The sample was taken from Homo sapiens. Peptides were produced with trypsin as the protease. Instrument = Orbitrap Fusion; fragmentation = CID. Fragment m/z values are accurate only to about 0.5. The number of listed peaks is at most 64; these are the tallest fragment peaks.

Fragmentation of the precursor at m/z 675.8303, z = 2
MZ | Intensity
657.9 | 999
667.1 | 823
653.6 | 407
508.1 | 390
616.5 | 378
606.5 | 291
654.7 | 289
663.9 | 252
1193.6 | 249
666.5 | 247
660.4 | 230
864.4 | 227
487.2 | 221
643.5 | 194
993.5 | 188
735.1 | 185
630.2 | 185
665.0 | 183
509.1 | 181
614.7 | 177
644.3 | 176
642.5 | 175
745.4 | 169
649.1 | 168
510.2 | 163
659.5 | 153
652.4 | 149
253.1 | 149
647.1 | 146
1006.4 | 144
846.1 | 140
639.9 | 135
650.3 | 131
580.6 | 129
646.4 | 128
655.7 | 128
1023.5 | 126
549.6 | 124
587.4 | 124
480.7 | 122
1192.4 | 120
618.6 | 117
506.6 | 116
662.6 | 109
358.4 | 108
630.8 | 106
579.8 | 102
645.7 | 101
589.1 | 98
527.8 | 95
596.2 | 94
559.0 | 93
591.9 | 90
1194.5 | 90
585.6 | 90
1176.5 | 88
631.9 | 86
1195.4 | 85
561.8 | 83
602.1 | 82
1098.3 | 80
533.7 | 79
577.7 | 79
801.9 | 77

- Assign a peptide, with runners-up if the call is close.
  [TMT6plex]-QEEETC[Carbamidomethyl]K[Acetyl]R (0.99)

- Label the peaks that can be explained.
  b1 358.4
b2 487.2
y4 606.5
b3 616.5
prec-18^2 667.1
b4 745.4
y6 864.4
y7 993.5
b6 1006.4
b7 1176.5